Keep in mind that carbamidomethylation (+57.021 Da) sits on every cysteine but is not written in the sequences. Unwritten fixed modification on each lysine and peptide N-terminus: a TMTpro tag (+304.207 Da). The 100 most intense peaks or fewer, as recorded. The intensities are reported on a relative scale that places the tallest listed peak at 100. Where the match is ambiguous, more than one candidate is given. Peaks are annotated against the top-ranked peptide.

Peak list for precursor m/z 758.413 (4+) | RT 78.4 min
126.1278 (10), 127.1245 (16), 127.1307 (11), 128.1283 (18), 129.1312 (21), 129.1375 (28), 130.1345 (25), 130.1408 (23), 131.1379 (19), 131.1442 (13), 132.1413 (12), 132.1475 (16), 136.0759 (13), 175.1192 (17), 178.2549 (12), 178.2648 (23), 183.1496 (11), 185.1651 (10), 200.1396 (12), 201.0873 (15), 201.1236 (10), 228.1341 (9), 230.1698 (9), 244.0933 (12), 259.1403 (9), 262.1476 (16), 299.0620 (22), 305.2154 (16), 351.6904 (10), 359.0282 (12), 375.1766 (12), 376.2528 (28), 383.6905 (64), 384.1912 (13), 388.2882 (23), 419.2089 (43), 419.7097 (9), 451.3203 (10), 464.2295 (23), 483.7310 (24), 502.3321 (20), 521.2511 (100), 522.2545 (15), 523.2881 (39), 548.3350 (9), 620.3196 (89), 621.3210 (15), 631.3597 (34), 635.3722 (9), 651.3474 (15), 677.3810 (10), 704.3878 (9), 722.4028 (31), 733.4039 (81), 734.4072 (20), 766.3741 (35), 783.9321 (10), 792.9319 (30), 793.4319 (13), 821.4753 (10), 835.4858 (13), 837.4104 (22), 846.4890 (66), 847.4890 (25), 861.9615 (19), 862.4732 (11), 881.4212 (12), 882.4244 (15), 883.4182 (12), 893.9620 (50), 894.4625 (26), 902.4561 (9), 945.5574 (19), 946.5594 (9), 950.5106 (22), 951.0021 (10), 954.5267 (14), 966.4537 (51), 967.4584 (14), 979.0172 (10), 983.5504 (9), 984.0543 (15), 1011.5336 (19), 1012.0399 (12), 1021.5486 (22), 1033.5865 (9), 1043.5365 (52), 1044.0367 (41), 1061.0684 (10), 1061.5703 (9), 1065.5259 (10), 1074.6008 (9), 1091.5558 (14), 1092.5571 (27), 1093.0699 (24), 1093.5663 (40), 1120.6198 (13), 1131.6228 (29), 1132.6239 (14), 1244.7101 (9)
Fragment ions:
175.1192: y_1 +R
464.2295: y_4 +GMT
521.2511: y_5 +G
620.3196: y_6 +V
733.4039: y_7 +L
846.4890: y_8 +I
945.5574: y_9 +V
1074.6008: y_10 +E
1131.6228: y_11 +G
1244.7101: y_12 +I
983.5504: y_16++
376.2528: b_1 +A
523.2881: b_2 +M(+15.99)
651.3474: b_3 +Q
766.3741: b_4 +D
837.4104: b_5 +A
966.4537: b_6 +E
1065.5259: b_7 +V
792.9319: b_9++ +SK
893.9620: b_11++ +SD
950.5106: b_12++ +I
979.0172: b_13++ +G
1043.5365: b_14++ +E
259.1403: y_2-NH3
902.4561: b_6-CH4SO
783.9321: b_9-H2O++
201.0873: int AE
244.0933: int QD
635.3722: int KSD
722.4028: int SKSD
305.2154: tag ion
126.1278: reporter ion
127.1245: reporter ion
127.1307: reporter ion
128.1283: reporter ion
129.1312: reporter ion
129.1375: reporter ion
130.1345: reporter ion
130.1408: reporter ion
131.1379: reporter ion
131.1442: reporter ion
132.1413: reporter ion
132.1475: reporter ion
522.2545: y_5 isotope
621.3210: y_6 isotope
734.4072: y_7 isotope
793.4319: b_9++ isotope
847.4890: y_8 isotope
894.4625: b_11++ isotope
946.5594: y_9 isotope
967.4584: b_6 isotope
984.0543: y_16++ isotope
1044.0367: b_14++ isotope
1132.6239: y_11 isotope
Peptide: AM(+15.99)QDAEVSKSDIGEVILVGGMTR
Confidence: 99%
Not ruled out: -
PTMs: oxidation on M2 | Monoisotopic mass: 3029.6023 Da | From protein: Stress-70 protein, mitochondrial (Hspa9, P38647) | Protein positions: 369-391 | Measured neutral mass: 3029.623 Da | Order taken from the database: S8-K9, S10-D11, G20-T22

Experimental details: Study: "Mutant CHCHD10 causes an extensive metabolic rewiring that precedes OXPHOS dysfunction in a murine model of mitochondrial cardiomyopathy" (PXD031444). The analysed material came from Mus musculus. The sample: material: heart. The protease here was trypsin. Fragmentation by HCD; spectra measured on Orbitrap Fusion Lumos.